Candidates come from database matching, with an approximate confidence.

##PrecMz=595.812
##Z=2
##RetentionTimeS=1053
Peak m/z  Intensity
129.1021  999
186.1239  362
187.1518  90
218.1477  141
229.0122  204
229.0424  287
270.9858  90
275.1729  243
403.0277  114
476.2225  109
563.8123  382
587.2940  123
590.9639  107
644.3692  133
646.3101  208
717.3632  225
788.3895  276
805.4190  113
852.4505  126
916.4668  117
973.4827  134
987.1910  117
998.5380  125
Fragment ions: 218.1477 = y2, 275.1729 = y3, 644.3692 = y7, 476.2225 = b4, 646.3101 = b6, 717.3632 = b7, 788.3895 = b8, 916.4668 = b9, 973.4827 = b10, 587.2940 = prec-17^2
Best hit: KAM(+15.99)EAVAAQGKA [99%]
Formula: C49H87N15O17S | Monoisotopic mass: 1189.6125 Da | Precursor neutral mass: 1189.609 Da | Order taken from the database: K1-E4, K11-A12

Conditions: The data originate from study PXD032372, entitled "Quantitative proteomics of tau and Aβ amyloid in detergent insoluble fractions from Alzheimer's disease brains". The sample was sourced from Homo sapiens. Conditions of this sample: material: frontal cortex; clinical group: Alzheimer's disease. Enzyme: Lys-N. Fragmentation: HCD; instrument: Orbitrap Eclipse.